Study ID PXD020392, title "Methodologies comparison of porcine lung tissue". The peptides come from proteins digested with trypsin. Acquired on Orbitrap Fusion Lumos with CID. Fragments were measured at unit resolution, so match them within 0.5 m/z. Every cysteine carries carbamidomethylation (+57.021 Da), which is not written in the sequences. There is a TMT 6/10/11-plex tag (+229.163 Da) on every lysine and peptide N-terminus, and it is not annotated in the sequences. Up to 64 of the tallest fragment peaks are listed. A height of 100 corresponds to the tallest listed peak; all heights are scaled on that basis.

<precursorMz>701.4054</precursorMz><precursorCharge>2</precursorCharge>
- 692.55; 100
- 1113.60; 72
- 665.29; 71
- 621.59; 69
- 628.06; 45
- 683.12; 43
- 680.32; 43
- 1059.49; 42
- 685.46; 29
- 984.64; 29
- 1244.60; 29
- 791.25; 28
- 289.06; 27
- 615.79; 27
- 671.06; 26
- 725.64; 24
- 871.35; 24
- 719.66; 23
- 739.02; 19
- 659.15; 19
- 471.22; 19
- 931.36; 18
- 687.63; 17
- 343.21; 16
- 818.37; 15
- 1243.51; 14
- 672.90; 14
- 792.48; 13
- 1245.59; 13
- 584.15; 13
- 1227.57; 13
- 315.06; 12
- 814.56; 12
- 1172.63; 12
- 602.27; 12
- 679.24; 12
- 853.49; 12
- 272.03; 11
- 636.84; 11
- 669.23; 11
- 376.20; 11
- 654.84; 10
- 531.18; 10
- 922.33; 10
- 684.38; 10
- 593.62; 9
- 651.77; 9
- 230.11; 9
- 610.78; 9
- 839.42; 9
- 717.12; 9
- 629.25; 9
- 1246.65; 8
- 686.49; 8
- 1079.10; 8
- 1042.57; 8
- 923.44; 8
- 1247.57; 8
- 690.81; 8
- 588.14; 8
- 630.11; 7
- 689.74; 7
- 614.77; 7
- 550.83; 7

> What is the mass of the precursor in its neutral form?
By the relation M = (m/z − 1.00728) × 2, M is 1400.796 Da.

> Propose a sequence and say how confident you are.
LQLTWLENR [0.99]

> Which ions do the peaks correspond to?
ion	m/z
p-18^2+	692.55
b7	1113.60
y8	1059.49
b4	685.46
b6	984.64
y2	289.06
b5	871.35
b2	471.22
y7	931.36
b1	343.21
y6	818.37
b8	1227.57
b5-18	853.49
y2-17	272.03
y4	531.18
b4 13C	686.49

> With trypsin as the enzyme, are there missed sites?
No, none.

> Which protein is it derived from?
Signal regulatory protein alpha (SIRPA, A0A8D0UDV2), residues 327 to 335; number of other genes with the same peptide: 1.

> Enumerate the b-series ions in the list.
b1, b2, b4, b5, b6, b7 and b8.